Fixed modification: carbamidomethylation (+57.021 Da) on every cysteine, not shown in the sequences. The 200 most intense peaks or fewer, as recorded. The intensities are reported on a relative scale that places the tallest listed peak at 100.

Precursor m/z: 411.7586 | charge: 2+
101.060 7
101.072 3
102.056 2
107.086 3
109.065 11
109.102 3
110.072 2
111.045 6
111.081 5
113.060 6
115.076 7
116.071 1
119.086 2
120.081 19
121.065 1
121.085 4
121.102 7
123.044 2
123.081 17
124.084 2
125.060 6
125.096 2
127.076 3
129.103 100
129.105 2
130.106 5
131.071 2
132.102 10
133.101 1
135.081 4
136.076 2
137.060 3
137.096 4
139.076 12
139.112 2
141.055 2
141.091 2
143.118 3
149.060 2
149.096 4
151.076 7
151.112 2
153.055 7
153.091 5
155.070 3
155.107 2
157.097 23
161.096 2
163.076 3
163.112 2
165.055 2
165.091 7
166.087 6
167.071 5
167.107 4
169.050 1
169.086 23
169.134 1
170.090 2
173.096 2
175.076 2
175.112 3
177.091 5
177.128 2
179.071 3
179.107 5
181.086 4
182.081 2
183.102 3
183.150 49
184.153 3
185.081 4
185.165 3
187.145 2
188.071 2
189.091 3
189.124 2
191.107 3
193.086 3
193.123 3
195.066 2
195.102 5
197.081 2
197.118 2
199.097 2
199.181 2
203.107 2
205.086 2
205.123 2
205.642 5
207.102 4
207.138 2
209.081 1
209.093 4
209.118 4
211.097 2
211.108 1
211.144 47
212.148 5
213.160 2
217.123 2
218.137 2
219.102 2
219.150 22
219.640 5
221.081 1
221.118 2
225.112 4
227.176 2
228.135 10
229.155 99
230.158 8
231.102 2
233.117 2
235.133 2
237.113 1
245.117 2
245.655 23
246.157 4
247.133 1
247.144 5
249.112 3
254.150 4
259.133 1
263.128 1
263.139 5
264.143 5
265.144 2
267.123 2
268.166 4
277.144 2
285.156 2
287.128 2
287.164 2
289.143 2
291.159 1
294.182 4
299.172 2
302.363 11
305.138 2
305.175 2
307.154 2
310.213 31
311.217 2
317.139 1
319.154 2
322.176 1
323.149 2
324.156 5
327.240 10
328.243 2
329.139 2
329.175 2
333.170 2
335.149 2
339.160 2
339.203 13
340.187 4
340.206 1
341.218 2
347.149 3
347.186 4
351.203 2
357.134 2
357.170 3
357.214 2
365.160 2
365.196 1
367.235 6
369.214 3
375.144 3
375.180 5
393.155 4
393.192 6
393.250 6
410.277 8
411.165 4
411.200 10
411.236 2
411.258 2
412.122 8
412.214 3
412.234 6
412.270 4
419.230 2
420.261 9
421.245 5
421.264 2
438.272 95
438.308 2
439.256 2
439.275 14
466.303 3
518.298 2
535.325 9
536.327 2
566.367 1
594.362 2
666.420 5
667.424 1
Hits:
1) GVPIVQPL	near certain
Precursor error: +1.9 ppm
Explained intensity: 42%
Backbone bonds with an ion: 6 of 7
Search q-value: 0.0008
Termini: one end was not made by the enzyme
Assignments: 101.072 = imm. Q, 129.103 = a2, 130.106 = a2+i, 132.102 = y1, 157.097 = b2, 211.144 = y2-18, 212.148 = y2-18+i, 229.155 = y2, 230.158 = y2+i, 254.150 = b3, 310.213 = int VPI, 311.217 = int VPI+i, 339.203 = y3-18, 340.187 = y3-17, 340.206 = y3-18+i, 341.218 = int IVQ, 357.214 = y3, 367.235 = b4, 438.272 = y4-18, 438.308 = a5, 439.256 = y4-17, 439.275 = y4-18+i, 466.303 = b5, 535.325 = int PIVQP, 536.327 = int PIVQP+i, 566.367 = a6, 594.362 = b6, 666.420 = y6, 667.424 = y6+i

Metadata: Organism: Legionella pneumophila. Protein cleavage by trypsin. These are HCD spectra acquired on Q Exactive.